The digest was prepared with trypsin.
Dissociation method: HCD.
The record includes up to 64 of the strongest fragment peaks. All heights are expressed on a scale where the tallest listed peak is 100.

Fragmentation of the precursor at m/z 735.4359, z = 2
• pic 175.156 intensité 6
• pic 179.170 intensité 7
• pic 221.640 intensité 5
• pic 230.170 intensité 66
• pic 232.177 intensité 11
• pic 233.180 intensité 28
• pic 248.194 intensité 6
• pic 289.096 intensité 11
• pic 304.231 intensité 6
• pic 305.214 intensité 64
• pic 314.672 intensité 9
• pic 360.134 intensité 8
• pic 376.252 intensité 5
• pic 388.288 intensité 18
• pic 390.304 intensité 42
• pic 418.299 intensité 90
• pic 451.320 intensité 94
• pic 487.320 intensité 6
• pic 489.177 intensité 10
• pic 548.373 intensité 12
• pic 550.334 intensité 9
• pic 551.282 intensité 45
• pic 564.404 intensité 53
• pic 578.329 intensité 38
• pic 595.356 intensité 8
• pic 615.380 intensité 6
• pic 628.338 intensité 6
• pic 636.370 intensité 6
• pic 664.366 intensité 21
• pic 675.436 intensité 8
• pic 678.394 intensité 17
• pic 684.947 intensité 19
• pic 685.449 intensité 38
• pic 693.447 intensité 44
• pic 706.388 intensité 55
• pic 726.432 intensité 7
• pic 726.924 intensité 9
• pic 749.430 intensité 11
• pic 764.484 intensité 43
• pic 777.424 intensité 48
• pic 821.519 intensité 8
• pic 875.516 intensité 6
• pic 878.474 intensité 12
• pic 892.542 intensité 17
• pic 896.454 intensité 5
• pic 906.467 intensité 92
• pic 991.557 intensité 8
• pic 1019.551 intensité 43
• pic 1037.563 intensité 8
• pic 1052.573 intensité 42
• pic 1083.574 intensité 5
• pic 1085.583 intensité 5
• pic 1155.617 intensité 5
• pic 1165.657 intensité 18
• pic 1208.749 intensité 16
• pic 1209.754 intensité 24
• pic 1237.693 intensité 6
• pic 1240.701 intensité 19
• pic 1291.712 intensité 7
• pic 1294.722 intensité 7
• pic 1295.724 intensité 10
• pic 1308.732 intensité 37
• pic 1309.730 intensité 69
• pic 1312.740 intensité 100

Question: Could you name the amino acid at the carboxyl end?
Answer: Lysine (K)

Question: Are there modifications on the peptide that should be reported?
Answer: Yes. Modification list: a TMTpro tag on the N-terminus, carbamidomethylation on C2 and a TMTpro tag on K7.

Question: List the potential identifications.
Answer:
#1 (+304.21)-LC(+57.02)QAELK(+304.21) | 99%

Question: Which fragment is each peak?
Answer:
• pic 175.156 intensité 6 n/a
• pic 179.170 intensité 7 n/a
• pic 221.640 intensité 5 n/a
• pic 230.170 intensité 66 n/a
• pic 232.177 intensité 11 n/a
• pic 233.180 intensité 28 n/a
• pic 248.194 intensité 6 n/a
• pic 289.096 intensité 11 internal C(+57.02)Q
• pic 304.231 intensité 6 n/a
• pic 305.214 intensité 64 whole tag
• pic 314.672 intensité 9 n/a
• pic 360.134 intensité 8 internal C(+57.02)QA
• pic 376.252 intensité 5 n/a
• pic 388.288 intensité 18 n/a
• pic 390.304 intensité 42 a1
• pic 418.299 intensité 90 b1
• pic 451.320 intensité 94 y1
• pic 487.320 intensité 6 n/a
• pic 489.177 intensité 10 internal C(+57.02)QAE
• pic 548.373 intensité 12 n/a
• pic 550.334 intensité 9 a2
• pic 551.282 intensité 45 n/a
• pic 564.404 intensité 53 y2
• pic 578.329 intensité 38 b2
• pic 595.356 intensité 8 n/a
• pic 615.380 intensité 6 n/a
• pic 628.338 intensité 6 n/a
• pic 636.370 intensité 6 n/a
• pic 664.366 intensité 21 n/a
• pic 675.436 intensité 8 y3-18
• pic 678.394 intensité 17 a3
• pic 684.947 intensité 19 n/a
• pic 685.449 intensité 38 n/a
• pic 693.447 intensité 44 y3
• pic 706.388 intensité 55 b3
• pic 726.432 intensité 7 prec-18^2+
• pic 726.924 intensité 9 prec-17^2+
• pic 749.430 intensité 11 a4
• pic 764.484 intensité 43 y4
• pic 777.424 intensité 48 b4
• pic 821.519 intensité 8 n/a
• pic 875.516 intensité 6 y5-17
• pic 878.474 intensité 12 a5
• pic 892.542 intensité 17 y5
• pic 896.454 intensité 5 n/a
• pic 906.467 intensité 92 b5
• pic 991.557 intensité 8 a6
• pic 1019.551 intensité 43 b6
• pic 1037.563 intensité 8 n/a
• pic 1052.573 intensité 42 y6
• pic 1083.574 intensité 5 n/a
• pic 1085.583 intensité 5 n/a
• pic 1155.617 intensité 5 n/a
• pic 1165.657 intensité 18 n/a
• pic 1208.749 intensité 16 n/a
• pic 1209.754 intensité 24 n/a
• pic 1237.693 intensité 6 n/a
• pic 1240.701 intensité 19 n/a
• pic 1291.712 intensité 7 n/a
• pic 1294.722 intensité 7 n/a
• pic 1295.724 intensité 10 n/a
• pic 1308.732 intensité 37 n/a
• pic 1309.730 intensité 69 n/a
• pic 1312.740 intensité 100 n/a

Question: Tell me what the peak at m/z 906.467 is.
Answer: Peak m/z 906.467 -> b5: the first 5 residues (LCQAE), charge 1+.

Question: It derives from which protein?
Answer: Protein S100-A3 (S100A3, P33764, Homo sapiens), residues 29 to 35.

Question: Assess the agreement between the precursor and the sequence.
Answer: Computed m/z 735.4357, giving +0.2 ppm error.

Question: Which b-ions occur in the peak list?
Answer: b1, b2, b3, b4, b5 and b6.